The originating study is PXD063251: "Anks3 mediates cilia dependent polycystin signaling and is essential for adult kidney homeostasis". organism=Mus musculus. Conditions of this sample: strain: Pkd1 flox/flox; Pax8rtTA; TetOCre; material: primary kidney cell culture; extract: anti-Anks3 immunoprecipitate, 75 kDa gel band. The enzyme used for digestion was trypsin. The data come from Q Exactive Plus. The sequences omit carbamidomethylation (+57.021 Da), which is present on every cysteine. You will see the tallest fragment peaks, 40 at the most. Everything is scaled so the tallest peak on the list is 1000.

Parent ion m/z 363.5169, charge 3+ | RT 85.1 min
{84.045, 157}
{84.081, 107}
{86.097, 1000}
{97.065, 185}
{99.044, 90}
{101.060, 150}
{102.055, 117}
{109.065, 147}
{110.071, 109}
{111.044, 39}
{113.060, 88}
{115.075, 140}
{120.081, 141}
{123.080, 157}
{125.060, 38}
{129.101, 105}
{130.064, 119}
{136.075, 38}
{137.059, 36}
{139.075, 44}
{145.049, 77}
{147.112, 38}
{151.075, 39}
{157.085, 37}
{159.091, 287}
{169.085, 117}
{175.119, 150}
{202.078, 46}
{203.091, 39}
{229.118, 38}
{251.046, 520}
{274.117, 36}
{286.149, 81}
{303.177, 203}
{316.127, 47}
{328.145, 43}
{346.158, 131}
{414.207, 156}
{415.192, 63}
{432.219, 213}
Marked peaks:
  175.119 y1
  303.177 y2
  432.219 y3
  229.118 b2
  415.192 b3
  286.149 y2-NH3
  414.207 y3-H2O
  316.127 int(WE)
  84.045 E-H2O immonium
  86.097 L/I immonium
  102.055 E immonium
  159.091 W immonium
Best match: LDWELEQR
Confidence: 99%
PTMs: none | Formula: C48H73N13O16 | Calculated monoisotopic mass: 1087.5298 Da | Bonds covered: 5 of 7 | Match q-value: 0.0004 | Neutral mass: 1087.529 Da | Order not shown by the fragments: L1-D2, E4-L5